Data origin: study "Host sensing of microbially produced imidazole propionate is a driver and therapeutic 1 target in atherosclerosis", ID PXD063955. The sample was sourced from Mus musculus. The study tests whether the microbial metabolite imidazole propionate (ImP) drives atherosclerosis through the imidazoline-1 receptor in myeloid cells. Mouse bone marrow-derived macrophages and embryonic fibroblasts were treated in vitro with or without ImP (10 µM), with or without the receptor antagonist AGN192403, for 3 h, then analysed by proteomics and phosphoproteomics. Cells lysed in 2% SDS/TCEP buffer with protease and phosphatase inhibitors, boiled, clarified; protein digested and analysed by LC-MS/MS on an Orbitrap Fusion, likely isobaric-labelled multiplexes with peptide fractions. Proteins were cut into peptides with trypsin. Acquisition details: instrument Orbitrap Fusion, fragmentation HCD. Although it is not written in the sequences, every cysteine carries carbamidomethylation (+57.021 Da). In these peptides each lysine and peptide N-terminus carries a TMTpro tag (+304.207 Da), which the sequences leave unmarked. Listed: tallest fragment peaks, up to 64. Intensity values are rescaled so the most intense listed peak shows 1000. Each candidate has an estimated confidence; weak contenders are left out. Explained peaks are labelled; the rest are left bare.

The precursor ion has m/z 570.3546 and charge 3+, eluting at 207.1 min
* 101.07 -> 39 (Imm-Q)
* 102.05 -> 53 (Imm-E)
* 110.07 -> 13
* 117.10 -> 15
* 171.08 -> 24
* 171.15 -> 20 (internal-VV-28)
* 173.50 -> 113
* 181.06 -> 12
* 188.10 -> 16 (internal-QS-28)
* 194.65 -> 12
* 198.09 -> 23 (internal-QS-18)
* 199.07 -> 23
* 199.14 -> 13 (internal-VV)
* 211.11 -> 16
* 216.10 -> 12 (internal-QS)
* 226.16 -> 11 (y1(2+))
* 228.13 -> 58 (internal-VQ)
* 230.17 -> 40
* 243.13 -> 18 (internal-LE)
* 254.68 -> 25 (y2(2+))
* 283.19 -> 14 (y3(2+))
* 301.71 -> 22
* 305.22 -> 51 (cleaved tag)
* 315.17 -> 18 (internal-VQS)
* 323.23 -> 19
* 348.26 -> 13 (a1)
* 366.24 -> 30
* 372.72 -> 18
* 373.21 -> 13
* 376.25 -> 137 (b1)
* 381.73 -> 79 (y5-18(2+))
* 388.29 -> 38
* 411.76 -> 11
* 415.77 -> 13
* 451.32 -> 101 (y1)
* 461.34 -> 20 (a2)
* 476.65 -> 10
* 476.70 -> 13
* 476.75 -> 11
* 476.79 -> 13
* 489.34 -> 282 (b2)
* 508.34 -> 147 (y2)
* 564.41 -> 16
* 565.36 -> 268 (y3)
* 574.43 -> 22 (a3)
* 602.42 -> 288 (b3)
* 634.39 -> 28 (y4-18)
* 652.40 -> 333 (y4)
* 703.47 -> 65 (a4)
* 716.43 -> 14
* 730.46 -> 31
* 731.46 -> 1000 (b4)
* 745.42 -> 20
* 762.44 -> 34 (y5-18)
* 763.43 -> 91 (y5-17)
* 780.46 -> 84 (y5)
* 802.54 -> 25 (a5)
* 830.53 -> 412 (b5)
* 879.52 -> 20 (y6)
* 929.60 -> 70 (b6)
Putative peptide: ALLEVVQSGGK
Estimated confidence: 99%
Chemical formula: C64[13C]14H135N15[15N]4O22 | Mass error: +2.3 ppm | Share of listed intensity explained: 87% | Order not shown by the fragments: none